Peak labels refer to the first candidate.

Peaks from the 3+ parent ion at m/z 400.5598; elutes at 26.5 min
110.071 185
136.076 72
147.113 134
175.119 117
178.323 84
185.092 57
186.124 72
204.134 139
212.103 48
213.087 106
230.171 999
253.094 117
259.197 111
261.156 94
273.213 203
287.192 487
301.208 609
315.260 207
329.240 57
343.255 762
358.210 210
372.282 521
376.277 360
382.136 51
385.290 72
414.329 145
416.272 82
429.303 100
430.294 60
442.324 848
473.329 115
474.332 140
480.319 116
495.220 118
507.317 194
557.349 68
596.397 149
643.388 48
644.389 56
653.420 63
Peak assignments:
376.277 → y1+ +K(tmt)
507.317 → y2+ +M
495.220 → b4+
110.071 → immonium H
230.171 → whole tag
Sequence: IEHDVVMK(tmt)
Certainty: 0.65
Other candidates: -

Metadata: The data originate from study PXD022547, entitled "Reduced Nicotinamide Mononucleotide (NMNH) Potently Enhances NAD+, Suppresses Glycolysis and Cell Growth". Organism: Homo sapiens. Experimental condition: material: cultured cells. enzyme=trypsin. Which instrument and fragmentation? Orbitrap Fusion Lumos and HCD.